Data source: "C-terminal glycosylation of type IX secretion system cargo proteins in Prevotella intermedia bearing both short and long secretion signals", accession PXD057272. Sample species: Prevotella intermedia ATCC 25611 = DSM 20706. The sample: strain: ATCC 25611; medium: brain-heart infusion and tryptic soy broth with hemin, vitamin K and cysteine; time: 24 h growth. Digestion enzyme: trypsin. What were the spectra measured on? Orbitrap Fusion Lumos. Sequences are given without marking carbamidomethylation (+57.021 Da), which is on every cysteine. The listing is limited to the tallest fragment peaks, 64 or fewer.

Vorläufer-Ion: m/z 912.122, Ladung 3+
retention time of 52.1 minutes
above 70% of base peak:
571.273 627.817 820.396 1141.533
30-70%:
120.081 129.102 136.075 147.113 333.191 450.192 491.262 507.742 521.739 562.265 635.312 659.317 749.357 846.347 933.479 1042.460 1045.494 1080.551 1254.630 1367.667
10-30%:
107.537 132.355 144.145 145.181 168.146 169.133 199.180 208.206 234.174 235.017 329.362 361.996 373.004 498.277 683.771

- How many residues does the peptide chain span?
  Number of residues: 25.

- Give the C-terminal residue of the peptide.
  The residue is lysine (K).

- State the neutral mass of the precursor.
  Taking the proton mass 1.00728 off the m/z and then multiplying by 3 gives 2733.344 Da.

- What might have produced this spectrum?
  M(+15.99)ALEHM(+15.99)TPVVLLTDAFIANGSSAWK (confidence 0.99)

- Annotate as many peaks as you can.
  120.081 imm. F | 129.102 y(1)-18 | 147.113 y(1) | 333.191 y(2) | 491.262 y(4) | 521.739 b(9)^2 | 562.265 b(10)-18^2 | 571.273 b(10)^2 | 627.817 b(11)^2 | 635.312 y(6) | 749.357 y(7) | 820.396 y(8) | 846.347 b(7) | 933.479 y(9) | 1042.460 b(9) | 1080.551 y(10) | 1141.533 b(10) | 1254.630 b(11) | 1367.667 y(13)

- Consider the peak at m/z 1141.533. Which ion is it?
  The peak at m/z 1141.533 is b(10): the first 10 residues (MALEHMTPVV), charge 1+.

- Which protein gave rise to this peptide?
  2-oxoacid:acceptor oxidoreductase subunit alpha (CTM58_07065, A0A2D3L691), residues 394 to 418; it is shared, with other genes numbering 12.

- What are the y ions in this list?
  y1, y2, y4, y6, y7, y8, y9, y10 and y13.